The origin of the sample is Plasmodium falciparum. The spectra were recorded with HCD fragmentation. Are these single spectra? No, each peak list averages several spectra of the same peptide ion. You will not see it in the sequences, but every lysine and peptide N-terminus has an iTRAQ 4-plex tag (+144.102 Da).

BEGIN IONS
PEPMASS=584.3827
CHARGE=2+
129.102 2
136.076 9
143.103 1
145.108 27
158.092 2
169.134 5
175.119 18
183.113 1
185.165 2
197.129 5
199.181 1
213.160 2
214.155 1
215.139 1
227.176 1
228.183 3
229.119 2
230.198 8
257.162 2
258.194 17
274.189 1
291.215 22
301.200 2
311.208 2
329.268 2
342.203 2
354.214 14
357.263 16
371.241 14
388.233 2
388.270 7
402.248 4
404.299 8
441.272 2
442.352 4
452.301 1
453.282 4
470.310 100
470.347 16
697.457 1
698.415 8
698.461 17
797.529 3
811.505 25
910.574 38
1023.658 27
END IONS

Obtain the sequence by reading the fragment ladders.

The precursor, m/z 584.3827 with charge state 2+, has neutral mass 1166.751 Da.

y ladder from the C-terminus, baseline water + proton = 19.018:
y1 175.119: +156.101 = R
y2 274.189: +99.070 = V
y3 371.241: +97.052 = P
y4 470.310: +99.069 = V
y6 698.415: +228.105 = a gap consistent with D + L/I, or E + V, or M + P, or N + N
y7 811.505: +113.090 = L/I
y8 910.574: +99.069 = V
MH+ - last y ion: 257.18 = L/I with the terminal +144.10

Beginning at a proton (1.007), read the b ions from the N-terminus:
b1 258.194: +257.187 = L/I with the terminal +144.10
b2 357.263: +99.069 = V
b3 470.347: +113.084 = L/I
b5 698.461: +228.114 = a gap consistent with D + L/I, or E + V
b6 797.529: +99.068 = V
Step from the last b ion to MH+ less water: 352.22 = a stretch of undetermined residues

These singly charged ions give only part of the sequence: LVL<228.114>VPVR. Leu and Ile weigh the same, so both are written L.

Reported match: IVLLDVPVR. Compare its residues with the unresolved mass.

Gap 228.114 -> LD (228.111)
Its calculated mass is 1166.751 Da, and the precursor gives 1166.751.

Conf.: 99%
Fragment annotation: 470.310 y4, 910.574 y8, 145.108 cleaved tag, 811.505 y7, 175.119 y1, 698.461 b5, 258.194 b1, 357.263 b2, 470.347 b3, 354.214 y3-NH3, 371.241 y3, 698.415 y6, 230.198 a1, 197.129 int(VP), 169.134 int(VP-CO), 442.352 a3, 453.282 y4-NH3, 797.529 b6, 213.160 int(VL), 441.272 int(VLLD), 158.092 y1-NH3, 342.203 int(LLD), 229.119 int(LD), 185.165 int(VL-CO), 257.162 y2-NH3, 329.268 a2, 452.301 y4-H2O, 199.181 int(LL-CO), 274.189 y2, 227.176 int(LL)